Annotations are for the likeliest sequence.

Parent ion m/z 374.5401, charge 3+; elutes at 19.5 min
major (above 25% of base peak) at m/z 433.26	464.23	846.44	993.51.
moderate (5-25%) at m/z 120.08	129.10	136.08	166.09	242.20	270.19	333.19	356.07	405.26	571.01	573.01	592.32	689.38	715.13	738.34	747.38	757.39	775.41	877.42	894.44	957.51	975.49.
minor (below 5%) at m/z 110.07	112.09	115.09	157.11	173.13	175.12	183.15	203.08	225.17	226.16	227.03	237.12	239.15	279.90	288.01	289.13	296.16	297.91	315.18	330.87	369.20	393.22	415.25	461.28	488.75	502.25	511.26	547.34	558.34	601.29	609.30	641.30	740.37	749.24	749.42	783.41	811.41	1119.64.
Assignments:
  112.09 R-NH3 immonium
  120.08 F immonium
  166.09 y1+
  237.12 y2+
  393.22 y3+
  488.75 y8-NH3++
  609.30 y5+
  738.34 y6+
  877.42 y7-NH3+
  894.44 y7+
  975.49 y8-H2O+
  993.51 y8+
Putative IDs:
  KVRESERAF (prob. 0.99)
PTMs: none
Theoretical neutral mass: 1120.5989 Da
Precursor error: -0.4 ppm
Bonds covered: 7 of 8
Protein: Voltage-gated purine nucleotide uniporter SLC17A9 (SLC17A9, Q9BYT1)
Observed mass: 1120.598 Da
Residues whose order the peaks leave open: S5-E6

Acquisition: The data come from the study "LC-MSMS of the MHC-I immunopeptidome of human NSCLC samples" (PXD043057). Sample source (organism): Homo sapiens. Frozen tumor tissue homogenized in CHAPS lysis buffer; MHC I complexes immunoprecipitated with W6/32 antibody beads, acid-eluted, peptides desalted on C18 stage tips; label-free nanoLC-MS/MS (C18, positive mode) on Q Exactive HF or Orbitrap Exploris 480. Sample conditions: material: lung tumor tissue; clinical group: non-small cell lung carcinoma; extract: MHC class I immunoprecipitation (W6/32), eluted peptides. The spectra come from peptides that were not subjected to protease digestion.